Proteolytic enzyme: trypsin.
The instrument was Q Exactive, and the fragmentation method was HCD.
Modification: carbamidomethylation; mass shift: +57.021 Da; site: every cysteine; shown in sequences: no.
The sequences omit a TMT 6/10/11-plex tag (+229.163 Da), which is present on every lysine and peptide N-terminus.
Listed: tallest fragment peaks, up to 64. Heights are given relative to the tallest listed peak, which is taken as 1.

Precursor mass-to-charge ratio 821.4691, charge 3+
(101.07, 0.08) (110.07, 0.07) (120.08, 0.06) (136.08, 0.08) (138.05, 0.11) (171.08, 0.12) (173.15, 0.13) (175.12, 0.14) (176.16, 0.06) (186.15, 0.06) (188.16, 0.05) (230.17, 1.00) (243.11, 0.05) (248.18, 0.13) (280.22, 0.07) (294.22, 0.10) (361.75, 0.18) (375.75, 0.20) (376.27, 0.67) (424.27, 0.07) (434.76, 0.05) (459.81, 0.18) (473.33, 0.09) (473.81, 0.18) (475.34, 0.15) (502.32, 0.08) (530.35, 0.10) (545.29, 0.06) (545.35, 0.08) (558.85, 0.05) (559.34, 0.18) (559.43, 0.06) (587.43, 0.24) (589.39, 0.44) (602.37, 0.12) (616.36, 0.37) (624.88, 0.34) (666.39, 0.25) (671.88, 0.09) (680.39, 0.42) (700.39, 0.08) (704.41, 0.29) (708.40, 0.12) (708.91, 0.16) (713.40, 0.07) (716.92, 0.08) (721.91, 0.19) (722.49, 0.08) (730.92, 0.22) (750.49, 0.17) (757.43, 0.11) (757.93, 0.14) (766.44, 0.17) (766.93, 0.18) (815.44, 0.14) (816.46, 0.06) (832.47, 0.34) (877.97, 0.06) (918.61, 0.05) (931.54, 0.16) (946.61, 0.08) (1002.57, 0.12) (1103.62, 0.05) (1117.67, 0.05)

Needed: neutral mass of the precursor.
Evaluating 3 × (m/z − 1.00728) gives 2461.385 Da.

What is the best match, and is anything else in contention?
KYPVGNNQTAVQDNVK (99%)

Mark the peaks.
376.27: y1, 475.34: y2, 589.39: y3, 704.41: y4, 832.47: y5, 931.54: y6, 1002.57: y7, 1103.62: y8, 587.43: b1, 294.22: b1 2+, 750.49: b2, 375.75: b2 2+, 424.27: b3 2+, 946.61: b4, 473.81: b4 2+, 502.32: b5 2+, 1117.67: b6, 559.34: b6 2+, 616.36: b7 2+, 680.39: b8 2+, 730.92: b9 2+, 766.44: b10 2+, 815.44: y5-NH3, 671.88: b8-NH3 2+, 721.91: b9-H2O 2+, 757.43: b10-H2O 2+, 757.93: b10-NH3 2+, 559.43: a1, 722.49: a2, 918.61: a4, 243.11: int NQ, 101.07: immonium Q, 136.08: immonium Y, 230.17: whole tag, 766.93: b10 2+ 13C